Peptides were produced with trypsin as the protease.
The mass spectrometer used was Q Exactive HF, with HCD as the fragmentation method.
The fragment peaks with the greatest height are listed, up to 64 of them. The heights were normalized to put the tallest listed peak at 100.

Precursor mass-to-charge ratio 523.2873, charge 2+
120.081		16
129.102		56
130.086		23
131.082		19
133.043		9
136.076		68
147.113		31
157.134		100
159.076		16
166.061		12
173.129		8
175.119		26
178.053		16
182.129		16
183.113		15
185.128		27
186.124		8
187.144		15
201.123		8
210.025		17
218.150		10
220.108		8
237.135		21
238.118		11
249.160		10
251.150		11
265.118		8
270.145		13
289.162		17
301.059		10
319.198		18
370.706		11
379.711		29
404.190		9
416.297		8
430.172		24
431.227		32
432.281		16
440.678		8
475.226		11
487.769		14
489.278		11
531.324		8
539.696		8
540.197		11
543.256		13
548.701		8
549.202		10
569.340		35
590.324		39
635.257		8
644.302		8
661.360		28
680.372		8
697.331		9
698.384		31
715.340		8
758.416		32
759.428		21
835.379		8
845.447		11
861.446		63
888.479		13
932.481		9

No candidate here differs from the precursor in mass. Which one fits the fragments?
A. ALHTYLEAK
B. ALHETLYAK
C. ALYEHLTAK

Candidate C. The matched b and y ions number 6 for A, 6 for B and 10 for C.

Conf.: very strong
Fragment matches:
m/z 129.102: y1-H2O
m/z 130.086: y1-NH3
m/z 136.076: Imm-Y
m/z 147.113: y1
m/z 157.134: a2
m/z 185.128: b2
m/z 201.123: y2-NH3
m/z 218.150: y2
m/z 251.150: internal HL
m/z 319.198: y3
m/z 430.172: internal YEH
m/z 431.227: y7++
m/z 432.281: y4
m/z 487.769: y8++
m/z 543.256: internal LYEH
m/z 569.340: y5
m/z 680.372: y6-H2O
m/z 698.384: y6
m/z 861.446: y7